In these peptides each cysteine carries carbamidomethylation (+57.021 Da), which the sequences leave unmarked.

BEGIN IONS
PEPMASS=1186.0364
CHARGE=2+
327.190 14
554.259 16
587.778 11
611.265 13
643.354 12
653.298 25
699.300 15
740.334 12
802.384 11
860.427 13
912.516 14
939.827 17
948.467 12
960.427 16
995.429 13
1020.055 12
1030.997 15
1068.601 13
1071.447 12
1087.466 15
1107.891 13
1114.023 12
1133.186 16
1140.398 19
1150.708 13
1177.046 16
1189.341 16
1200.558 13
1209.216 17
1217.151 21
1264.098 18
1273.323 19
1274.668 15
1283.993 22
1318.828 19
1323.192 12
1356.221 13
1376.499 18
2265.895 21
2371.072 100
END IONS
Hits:
1) MSSYLASWSSAIQGWYNEYK (0.60)
Observed mass: 2370.058 Da
Fragment annotation: b6 = 653.298 | y5-NH3 = 699.300 | b7 = 740.334 | b9-H2O = 995.429 | y8 = 1087.466 | precursor-H2O^2 = 1177.046 | y9 = 1200.558 | precursor = 2371.072

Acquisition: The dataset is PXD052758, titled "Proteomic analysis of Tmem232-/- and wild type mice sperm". Sample species: Mus musculus. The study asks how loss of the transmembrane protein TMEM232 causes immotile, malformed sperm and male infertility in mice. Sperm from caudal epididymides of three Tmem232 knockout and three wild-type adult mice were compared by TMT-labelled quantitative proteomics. The sample: material: sperm from caudal epididymis; time: 8 weeks old; multiplexed genotypes: Tmem232 knockout and wild type. The protease used was trypsin. For these measurements the instrument was timsTOF Pro. Fragments with a clear isotope pattern were recalculated as singly charged ions.